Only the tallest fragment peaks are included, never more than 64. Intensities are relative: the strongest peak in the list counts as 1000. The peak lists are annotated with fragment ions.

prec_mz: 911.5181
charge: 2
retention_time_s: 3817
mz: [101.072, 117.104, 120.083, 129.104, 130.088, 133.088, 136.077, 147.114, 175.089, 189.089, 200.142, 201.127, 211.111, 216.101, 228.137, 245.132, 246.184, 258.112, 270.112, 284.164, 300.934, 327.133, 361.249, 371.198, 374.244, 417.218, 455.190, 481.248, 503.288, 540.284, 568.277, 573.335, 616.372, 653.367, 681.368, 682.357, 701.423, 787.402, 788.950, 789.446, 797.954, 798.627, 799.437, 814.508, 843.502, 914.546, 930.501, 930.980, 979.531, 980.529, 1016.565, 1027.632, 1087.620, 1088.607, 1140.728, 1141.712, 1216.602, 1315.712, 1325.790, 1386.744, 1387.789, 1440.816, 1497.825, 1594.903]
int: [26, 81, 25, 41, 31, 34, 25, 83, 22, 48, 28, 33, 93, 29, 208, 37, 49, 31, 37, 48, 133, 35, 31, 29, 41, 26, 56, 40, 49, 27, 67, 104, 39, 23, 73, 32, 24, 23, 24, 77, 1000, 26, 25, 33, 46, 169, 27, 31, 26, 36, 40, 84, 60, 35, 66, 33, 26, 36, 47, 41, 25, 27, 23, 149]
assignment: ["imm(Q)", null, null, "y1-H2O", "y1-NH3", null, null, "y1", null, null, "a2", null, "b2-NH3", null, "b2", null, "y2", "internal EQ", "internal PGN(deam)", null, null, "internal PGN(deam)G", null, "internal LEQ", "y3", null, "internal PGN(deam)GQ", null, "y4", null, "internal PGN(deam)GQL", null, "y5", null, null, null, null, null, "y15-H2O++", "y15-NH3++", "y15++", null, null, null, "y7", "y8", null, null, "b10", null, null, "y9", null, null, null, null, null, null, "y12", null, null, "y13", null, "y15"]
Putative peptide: VQPGN(deam)GQLIANLLEQVK (0.99)
Theoretical neutral mass: 1820.9996 Da
Error: +12.1 ppm
Backbone bonds with an ion: 11 of 16
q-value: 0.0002
Protein match: Arginine repressor (argR, A0A9Q3SY56)

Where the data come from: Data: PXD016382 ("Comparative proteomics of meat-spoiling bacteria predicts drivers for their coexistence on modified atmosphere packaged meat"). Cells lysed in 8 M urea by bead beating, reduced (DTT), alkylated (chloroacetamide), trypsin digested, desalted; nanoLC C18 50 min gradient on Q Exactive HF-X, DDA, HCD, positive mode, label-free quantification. Experimental condition: material: bacterial cells; medium: meat simulation medium; time: exponential growth phase. The proteins were cleaved with trypsin. MS/MS on Q Exactive HF-X, fragmentation by HCD.